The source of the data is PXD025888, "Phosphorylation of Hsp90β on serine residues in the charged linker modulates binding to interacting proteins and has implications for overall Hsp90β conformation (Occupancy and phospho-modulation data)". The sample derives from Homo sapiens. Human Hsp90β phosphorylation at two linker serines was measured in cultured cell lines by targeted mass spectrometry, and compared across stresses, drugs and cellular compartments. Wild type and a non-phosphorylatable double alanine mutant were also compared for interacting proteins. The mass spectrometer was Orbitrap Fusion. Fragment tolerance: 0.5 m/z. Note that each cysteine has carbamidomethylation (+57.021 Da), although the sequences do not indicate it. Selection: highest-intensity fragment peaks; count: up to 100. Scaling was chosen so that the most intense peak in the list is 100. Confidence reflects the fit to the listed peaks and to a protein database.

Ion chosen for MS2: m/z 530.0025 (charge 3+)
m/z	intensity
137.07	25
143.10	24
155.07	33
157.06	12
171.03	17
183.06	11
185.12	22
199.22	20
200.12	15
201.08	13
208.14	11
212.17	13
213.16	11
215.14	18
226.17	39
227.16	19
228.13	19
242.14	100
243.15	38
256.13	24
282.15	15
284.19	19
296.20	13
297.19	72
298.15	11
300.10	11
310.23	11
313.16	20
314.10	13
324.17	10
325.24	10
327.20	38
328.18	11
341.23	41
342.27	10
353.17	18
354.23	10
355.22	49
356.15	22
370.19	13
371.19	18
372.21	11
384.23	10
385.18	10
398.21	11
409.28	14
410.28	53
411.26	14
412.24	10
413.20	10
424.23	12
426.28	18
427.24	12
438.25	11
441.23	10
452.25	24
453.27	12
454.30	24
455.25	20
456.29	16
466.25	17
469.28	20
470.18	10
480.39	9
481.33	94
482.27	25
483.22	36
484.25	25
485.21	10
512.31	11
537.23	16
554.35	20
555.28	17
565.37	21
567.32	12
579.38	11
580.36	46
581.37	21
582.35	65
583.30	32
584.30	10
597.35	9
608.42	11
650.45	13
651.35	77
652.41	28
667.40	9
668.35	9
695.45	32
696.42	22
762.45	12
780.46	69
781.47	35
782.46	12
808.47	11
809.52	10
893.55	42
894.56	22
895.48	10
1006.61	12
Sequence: AGIIQVLLEAVAIAAK[+8.0142]
Match confidence: 0.99
Modified residues: a heavy SILAC label on K16; Formula: C67[13C]6H130N16[15N]2O20; Calculated monoisotopic mass: 1586.9851 Da; Mass error: +0.4 ppm; Share of listed intensity explained: 51%; Bonds covered: 13 of 15; From protein: Protein EFR3 homolog A (EFR3A, Q14156); Organism: Homo sapiens; Observed mass: 1586.986 Da; Residues whose order the peaks leave open: A1-I3
Peak annotations:
155.07 y1 +K[+8.0142]
226.17 y2 +A
297.19 y3 +A
410.28 y4 +I
481.33 y5 +A
580.36 y6 +V
651.35 y7 +A
780.46 y8 +E
893.55 y9 +L
1006.61 y10 +L
242.14 b3 +AGI
355.22 b4 +I
483.22 b5 +Q
582.35 b6 +V
695.45 b7 +L
808.47 b8 +L
469.28 b9++ +E
137.07 y1-H2O
208.14 y2-H2O
466.25 b5-NH3
565.37 b6-NH3
554.35 b11++ or a6
411.26 y4 13C
482.27 y5 13C
581.37 y6 13C
583.30 b6 13C
652.41 y7 13C
781.47 y8 13C
894.56 y9 13C